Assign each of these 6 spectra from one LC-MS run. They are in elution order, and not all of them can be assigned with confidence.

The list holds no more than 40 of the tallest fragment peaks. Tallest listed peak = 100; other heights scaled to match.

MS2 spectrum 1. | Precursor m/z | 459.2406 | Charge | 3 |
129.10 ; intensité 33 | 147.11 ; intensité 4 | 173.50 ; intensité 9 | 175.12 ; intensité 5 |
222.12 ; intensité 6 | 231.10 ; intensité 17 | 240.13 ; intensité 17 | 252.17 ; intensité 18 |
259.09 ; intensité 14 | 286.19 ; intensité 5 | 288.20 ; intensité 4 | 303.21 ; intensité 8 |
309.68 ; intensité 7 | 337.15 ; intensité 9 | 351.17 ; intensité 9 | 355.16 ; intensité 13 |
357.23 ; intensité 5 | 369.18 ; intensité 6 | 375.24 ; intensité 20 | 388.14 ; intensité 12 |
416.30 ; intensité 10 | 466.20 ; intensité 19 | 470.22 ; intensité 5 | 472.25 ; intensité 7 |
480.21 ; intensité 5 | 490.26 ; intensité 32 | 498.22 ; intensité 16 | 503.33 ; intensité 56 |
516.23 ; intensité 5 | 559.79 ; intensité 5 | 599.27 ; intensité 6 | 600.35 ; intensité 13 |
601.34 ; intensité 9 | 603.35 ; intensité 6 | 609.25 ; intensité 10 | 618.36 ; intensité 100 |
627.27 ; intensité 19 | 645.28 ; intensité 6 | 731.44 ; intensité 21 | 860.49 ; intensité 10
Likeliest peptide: EKDE[+14.0157]EIDSIRK
Confidence: 75%
Lower-ranked matches: EKD[+14.0157]EEIDSIRK (prob. 15%)
The peaks do not settle the modification site.
Precursor neutral mass: 1374.700 Da
Fragment ions (top candidate): y1-H2O = 129.10, y1 = 147.11, internal DE[+14.0157]-CO = 231.10, b2-H2O = 240.13, y4++ = 252.17, internal DE[+14.0157] = 259.09, y2-NH3 = 286.19, y2 = 303.21, y5++ = 309.68, b3-H2O = 355.16, internal SIR = 357.23, internal DE[+14.0157]E = 388.14, y3 = 416.30, internal DSIR = 472.25, b4-H2O = 498.22, y4 = 503.33, b4 = 516.23, y9++ = 559.79, y5-H2O = 600.35, y5-NH3 = 601.34, y5 = 618.36, b5-H2O = 627.27, b5 = 645.28, y6 = 731.44, y7 = 860.49

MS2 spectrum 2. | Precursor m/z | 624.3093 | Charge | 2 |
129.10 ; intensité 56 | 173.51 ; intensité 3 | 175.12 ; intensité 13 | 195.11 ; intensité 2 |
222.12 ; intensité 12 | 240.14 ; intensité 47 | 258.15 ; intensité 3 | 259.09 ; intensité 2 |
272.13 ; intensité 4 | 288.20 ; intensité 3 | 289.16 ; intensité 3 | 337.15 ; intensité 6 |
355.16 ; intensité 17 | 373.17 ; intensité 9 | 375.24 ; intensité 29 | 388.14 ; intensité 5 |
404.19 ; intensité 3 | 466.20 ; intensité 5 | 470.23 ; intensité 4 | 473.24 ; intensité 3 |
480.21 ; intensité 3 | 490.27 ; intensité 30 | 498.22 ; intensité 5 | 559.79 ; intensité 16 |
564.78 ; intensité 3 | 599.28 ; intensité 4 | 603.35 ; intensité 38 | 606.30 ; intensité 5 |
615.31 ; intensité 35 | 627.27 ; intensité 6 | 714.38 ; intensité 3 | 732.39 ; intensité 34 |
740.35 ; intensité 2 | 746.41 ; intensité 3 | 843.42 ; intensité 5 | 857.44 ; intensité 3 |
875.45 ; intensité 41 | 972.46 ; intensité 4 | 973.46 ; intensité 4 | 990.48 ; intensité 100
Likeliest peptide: EKDE[+14.0157]EIDSIR
Confidence: 90%
Calculated mass: 1246.6041 Da
Matched intensity: 79%
Precursor neutral mass: 1246.604 Da
Order not fixed by the main ion series: none
Fragment ions: y1 = 175.12, b2-H2O = 240.14, b2 = 258.15, internal DE[+14.0157] = 259.09, y2 = 288.20, b3-H2O = 355.16, b3 = 373.17, y3 = 375.24, internal DE[+14.0157]E = 388.14, y4-NH3 = 473.24, y4 = 490.27, b4-H2O = 498.22, y9++ = 559.79, y5 = 603.35, precursor-H2O++ = 615.31, b5-H2O = 627.27, y6-H2O = 714.38, y6 = 732.39, b6-H2O = 740.35, y7-H2O = 857.44, y7 = 875.45, y8-H2O = 972.46, y8-NH3 = 973.46, y8 = 990.48

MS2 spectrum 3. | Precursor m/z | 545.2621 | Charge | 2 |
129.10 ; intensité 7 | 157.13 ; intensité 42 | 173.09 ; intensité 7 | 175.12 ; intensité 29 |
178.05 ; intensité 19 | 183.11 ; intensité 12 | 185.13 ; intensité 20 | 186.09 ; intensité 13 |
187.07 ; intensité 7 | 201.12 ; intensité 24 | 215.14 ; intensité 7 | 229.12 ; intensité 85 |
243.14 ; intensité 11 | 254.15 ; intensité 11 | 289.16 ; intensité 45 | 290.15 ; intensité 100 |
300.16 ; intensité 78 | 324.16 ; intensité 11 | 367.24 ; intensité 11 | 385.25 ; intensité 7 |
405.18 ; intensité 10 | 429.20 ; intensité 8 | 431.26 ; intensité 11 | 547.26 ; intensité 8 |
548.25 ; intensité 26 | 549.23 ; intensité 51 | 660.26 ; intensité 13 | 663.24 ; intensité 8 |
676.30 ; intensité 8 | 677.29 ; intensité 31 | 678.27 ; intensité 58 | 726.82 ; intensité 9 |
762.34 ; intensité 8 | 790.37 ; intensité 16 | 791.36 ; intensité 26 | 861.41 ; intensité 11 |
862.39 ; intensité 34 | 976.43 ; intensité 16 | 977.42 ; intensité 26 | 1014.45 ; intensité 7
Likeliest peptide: IDALEGSN[+0.9840]NR
Confidence: 90%
Lower-ranked matches: IDALEGSNN[+0.9840]R (prob. 5%)
The peaks do not settle the modification site.
Calculated mass: 1088.5098 Da
Matched intensity: 50%
Precursor neutral mass: 1088.510 Da
Order not fixed by the main ion series: G6-N8
Fragment ions (top candidate): internal AL-CO = 157.13, y1 = 175.12, internal AL = 185.13, internal DA = 187.07, a2 = 201.12, internal LE-CO = 215.14, b2 = 229.12, internal LE = 243.14, y2 = 289.16, b3 = 300.16, internal DALE = 429.20, y5 = 548.25, y6-NH3 = 660.26, y6 = 677.29, y7 = 790.37, y8 = 861.41, y9 = 976.43

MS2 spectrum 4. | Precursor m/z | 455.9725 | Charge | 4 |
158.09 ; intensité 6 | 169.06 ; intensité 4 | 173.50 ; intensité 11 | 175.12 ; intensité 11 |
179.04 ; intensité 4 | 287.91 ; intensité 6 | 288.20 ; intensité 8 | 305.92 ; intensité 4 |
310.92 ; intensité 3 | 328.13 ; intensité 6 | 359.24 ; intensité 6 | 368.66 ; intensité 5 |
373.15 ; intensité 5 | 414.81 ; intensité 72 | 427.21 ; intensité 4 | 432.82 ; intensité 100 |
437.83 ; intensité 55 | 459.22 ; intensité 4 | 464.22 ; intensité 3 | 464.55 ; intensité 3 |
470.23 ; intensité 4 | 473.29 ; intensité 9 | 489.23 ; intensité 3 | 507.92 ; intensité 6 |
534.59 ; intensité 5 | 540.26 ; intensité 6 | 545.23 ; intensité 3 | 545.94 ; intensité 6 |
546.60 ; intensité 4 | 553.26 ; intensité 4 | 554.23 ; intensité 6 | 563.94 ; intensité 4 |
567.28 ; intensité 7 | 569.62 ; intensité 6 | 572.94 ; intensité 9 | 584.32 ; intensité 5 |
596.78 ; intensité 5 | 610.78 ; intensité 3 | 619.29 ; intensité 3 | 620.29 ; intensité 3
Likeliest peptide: NANLERENAGLQNALR plus a calcium ion in place of two protons (+37.947 Da), site not determined
Confidence: 90%
Precursor neutral mass: 1819.861 Da
Fragment ions: a2 = 158.09, b2-NH3 = 169.06, y1 = 175.12, y2 = 288.20, y3 = 359.24, b6++ = 368.66, y12+++ = 470.23, y4 = 473.29, y13+++ = 507.92, y14+++ = 545.94, b10++ = 554.23, y15+++ = 569.62, y5-NH3 = 584.32, b11++ = 610.78

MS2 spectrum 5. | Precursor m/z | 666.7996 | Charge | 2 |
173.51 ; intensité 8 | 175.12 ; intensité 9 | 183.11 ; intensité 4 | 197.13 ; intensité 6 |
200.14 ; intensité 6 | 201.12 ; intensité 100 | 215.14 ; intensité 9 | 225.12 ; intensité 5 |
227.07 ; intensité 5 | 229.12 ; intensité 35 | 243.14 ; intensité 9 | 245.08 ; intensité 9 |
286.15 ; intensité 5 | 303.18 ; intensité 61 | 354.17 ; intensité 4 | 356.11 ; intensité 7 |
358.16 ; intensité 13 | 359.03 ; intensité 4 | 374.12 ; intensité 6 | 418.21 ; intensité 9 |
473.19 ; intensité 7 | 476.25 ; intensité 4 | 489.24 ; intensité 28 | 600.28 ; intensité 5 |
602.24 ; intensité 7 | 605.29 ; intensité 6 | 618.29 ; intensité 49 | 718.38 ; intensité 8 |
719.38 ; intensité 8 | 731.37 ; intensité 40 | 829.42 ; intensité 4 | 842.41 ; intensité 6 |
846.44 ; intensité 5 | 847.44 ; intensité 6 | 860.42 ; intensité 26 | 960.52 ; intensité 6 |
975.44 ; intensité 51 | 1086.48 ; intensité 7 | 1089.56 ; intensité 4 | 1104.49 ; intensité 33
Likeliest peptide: DLEN[+0.9840]ELEADQR
Confidence: 99%
Calculated mass: 1331.5841 Da
Matched intensity: 87%
Precursor neutral mass: 1331.585 Da
Order not fixed by the main ion series: D1-L2
Fragment ions: y1 = 175.12, a2 = 201.12, internal LE-CO = 215.14, internal LE-H2O = 225.12, internal EN[+0.9840]-H2O = 227.07, b2 = 229.12, internal LE = 243.14, internal EN[+0.9840] = 245.08, y2-NH3 = 286.15, y2 = 303.18, internal EN[+0.9840]E-H2O = 356.11, b3 = 358.16, internal EN[+0.9840]E = 374.12, y3 = 418.21, b4 = 473.19, y4 = 489.24, y5-H2O = 600.28, b5 = 602.24, y5 = 618.29, y6 = 731.37, y7-H2O = 842.41, y7 = 860.42, y8 = 975.44, y9-H2O = 1086.48, y9 = 1104.49

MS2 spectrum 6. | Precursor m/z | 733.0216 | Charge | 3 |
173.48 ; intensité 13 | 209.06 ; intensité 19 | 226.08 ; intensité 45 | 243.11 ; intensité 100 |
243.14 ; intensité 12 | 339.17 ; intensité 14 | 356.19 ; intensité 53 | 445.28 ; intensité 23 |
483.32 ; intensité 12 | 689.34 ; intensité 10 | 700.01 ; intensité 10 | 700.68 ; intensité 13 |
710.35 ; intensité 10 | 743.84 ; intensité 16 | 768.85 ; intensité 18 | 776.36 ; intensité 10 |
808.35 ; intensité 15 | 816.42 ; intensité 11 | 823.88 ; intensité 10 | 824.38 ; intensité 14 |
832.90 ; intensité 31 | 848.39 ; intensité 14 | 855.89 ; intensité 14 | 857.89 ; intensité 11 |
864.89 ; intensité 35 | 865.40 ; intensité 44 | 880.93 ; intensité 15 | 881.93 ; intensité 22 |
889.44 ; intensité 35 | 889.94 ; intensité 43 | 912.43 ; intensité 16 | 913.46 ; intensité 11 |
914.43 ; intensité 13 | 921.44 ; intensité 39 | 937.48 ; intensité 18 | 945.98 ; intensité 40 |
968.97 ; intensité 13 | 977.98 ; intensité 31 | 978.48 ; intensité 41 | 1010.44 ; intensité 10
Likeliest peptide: NQLIIEIDSLQAM[+15.9949]NDGLQK plus a calcium ion in place of two protons (+37.947 Da), site not determined
Confidence: 40%
Precursor neutral mass: 2196.043 Da
Fragment ions: b2-NH3 = 226.08, b2 = 243.11, internal IE = 243.14, b3-NH3 = 339.17, b3 = 356.19, y4 = 445.28, y14++ = 808.35, y15-CH4SO++ = 832.90, y15-H2O++ = 855.89, y15++ = 864.89, y15++ 13C = 865.40, y16-CH4SO++ = 889.44, y16-CH4SO++ 13C = 889.94, y16-H2O++ = 912.43, y16++ = 921.44, y17-CH4SO++ = 945.98, y17-H2O++ = 968.97, y17++ = 977.98, y17++ 13C = 978.48

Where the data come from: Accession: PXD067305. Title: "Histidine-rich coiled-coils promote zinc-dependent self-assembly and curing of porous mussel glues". Origin (species): Mytilus edulis. The proteins had been digested by trypsin. The measurements were made on Orbitrap Fusion.